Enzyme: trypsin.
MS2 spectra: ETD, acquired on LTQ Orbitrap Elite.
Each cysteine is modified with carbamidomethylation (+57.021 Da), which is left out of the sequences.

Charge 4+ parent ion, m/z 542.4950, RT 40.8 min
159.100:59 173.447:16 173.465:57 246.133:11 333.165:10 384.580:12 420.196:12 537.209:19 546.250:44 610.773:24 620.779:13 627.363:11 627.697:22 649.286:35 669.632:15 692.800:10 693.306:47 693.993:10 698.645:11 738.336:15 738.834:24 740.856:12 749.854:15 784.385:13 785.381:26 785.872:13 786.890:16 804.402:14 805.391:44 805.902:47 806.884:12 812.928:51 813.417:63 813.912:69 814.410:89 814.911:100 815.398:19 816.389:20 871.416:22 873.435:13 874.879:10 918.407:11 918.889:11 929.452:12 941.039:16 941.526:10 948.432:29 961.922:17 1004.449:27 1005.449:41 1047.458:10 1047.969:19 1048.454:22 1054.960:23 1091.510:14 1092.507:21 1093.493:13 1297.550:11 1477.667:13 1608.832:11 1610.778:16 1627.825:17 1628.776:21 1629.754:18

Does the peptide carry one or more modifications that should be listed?
No.

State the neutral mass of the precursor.
2165.951 Da [(m/z − 1.00728) × 4].

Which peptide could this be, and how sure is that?
GSACGSRAPSEYGSHLNSSSR
Posterior probability: 99%

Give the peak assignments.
{"159.100": "z(1)+", "246.133": "z(2)+", "333.165": "z(3)+", "420.196": "z(4)+", "784.385": "z(7)+", "871.416": "z(8)+", "1091.510": "z(10)+", "546.250": "z(10)++", "610.773": "z(11)++", "738.336": "z(14)++", "816.389": "z(15)++", "669.632": "z(19)+++", "1047.458": "z(20)++", "698.645": "z(20)+++", "537.209": "c(6)+", "693.306": "c(7)+", "948.432": "c(10)+", "620.779": "c(12)++", "1297.550": "c(13)+", "649.286": "c(13)++", "692.800": "c(14)++", "874.879": "c(17)++", "918.407": "c(18)++", "961.922": "c(19)++", "1005.449": "c(20)++", "1092.507": "z(10)+H+", "738.834": "z(14)++ M+1", "1047.969": "z(20)++ M+1"}

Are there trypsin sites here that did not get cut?
Missed after R7; count 1.